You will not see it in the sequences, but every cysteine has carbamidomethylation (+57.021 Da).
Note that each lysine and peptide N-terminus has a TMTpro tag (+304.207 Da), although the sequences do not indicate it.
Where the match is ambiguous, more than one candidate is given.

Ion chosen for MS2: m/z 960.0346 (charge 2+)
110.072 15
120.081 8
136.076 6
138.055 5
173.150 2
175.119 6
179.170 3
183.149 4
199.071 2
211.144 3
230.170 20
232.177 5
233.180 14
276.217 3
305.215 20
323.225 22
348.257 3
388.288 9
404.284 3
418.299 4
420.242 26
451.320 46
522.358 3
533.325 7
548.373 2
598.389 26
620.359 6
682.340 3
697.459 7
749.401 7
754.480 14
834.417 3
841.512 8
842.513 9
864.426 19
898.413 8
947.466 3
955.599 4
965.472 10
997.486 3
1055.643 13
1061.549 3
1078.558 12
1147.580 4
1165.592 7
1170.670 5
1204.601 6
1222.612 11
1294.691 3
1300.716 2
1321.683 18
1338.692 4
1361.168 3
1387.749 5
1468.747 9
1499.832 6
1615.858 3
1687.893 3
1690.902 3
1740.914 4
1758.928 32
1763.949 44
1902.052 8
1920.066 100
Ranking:
- DLSEDTLSGVFK	0.99
PTMs: only the fixed ones; Elemental formula: C73[13C]14H141N15[15N]4O28; Theoretical neutral mass: 1918.0545 Da; Error: +0.1 ppm; Bond coverage: 11 of 11; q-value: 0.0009; Protein match: Lumican (LUM, A0A9F2WFY0); Position in protein: 177-188; Measured neutral mass: 1918.055 Da; Peptide ends: one end was not made by the enzyme; Stretches of unproven order: none
Labelled peaks:
- 120.081: Imm-F
- 305.215: cleaved tag
- 420.242: b1
- 451.320: y1
- 533.325: b2
- 598.389: y2
- 620.359: b3
- 697.459: y3
- 749.401: b4
- 754.480: y4
- 841.512: y5
- 864.426: b5
- 947.466: b6-H2O
- 965.472: b6
- 1055.643: y7
- 1078.558: b7
- 1147.580: b8-H2O
- 1165.592: b8
- 1170.670: y8
- 1204.601: b9-H2O
- 1222.612: b9
- 1321.683: b10
- 1468.747: b11
- 1499.832: y11

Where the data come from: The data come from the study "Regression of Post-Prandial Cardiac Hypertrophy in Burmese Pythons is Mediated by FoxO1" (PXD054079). The specimen is from Python bivittatus. The sample: material: heart ventricle tissue; mixed: pooled feeding timepoints (TMT multiplex). Protein digestion was performed with trypsin. Instrument for these spectra: Q Exactive HF-X. Peaks come from MaxQuant's processed lists, in which most multiply charged fragments are given as 1+.